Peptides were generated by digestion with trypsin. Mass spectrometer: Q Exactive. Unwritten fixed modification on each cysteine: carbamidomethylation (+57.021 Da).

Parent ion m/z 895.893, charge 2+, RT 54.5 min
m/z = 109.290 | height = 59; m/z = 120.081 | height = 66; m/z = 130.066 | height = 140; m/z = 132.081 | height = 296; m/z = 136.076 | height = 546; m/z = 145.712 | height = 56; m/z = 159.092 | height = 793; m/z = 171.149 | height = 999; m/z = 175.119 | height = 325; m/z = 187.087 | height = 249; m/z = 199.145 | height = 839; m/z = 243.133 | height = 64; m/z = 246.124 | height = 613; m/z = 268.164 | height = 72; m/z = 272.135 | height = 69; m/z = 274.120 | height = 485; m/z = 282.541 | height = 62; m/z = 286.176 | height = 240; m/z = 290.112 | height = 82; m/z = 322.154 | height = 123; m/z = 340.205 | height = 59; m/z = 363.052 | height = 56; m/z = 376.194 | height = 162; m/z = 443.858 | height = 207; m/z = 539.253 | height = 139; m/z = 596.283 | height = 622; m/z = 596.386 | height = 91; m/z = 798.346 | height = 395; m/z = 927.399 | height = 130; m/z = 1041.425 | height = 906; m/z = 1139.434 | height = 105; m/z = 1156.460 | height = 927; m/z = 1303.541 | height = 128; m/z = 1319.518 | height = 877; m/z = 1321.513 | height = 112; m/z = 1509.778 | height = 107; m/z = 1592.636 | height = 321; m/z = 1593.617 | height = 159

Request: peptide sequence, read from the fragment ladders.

Precursor m/z 895.893, charge 2+, neutral mass 1789.771 Da.

y ladder as read from the C-terminus, with water plus a proton (19.018) as the base:
y1 175.119: +156.101 = R
y3 376.194: +201.075 = maybe N + S; order not shown
y4 539.253: +163.059 = Y
y5 596.283: +57.030 = G
y 798.346: +202.063 = maybe A + M, or D + S; order not shown
y 927.399: +129.053 = E
y 1041.425: +114.026 = N
y 1156.460: +115.035 = D
y 1319.518: +163.058 = Y
y 1592.636: +273.118 = maybe C(+57.02) + L/I, or S + W; order not shown
Last y -> MH+ (whole peptide): 198.14 = possibly V + V

Stepping through the b ions from the N-terminus, beginning from a proton (1.007):
b2 199.145: +198.138 = possibly V + V
b3 286.176: +87.031 = S

Joining the ladders at b 286.176 and y 1319.518: 186.09 = W

Partial sequence: [198.138 Da]SWYDNE[202.063 Da]GY[201.075 Da]R.

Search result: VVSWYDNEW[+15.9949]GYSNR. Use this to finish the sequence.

VV weighs 198.137, for the gap of 198.138.
W[+15.9949] weighs 202.074, for the gap of 202.063.
SN weighs 201.075, for the gap of 201.075.
Calculated mass 1789.770 Da; observed 1789.771 Da.

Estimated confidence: 0.90
Explained peaks:
immonium Y: 136.076
immonium W: 159.092
a2: 171.149
y1: 175.119
b2: 199.145
internal SW-CO: 246.124
b3-H2O: 268.164
y2-NH3: 272.135
internal SW: 274.120
b3: 286.176
y3: 376.194
y4: 539.253
y5: 596.283
y6: 798.346
y7: 927.399
y8: 1041.425
y9-NH3: 1139.434
y9: 1156.460
y10: 1319.518
y12: 1592.636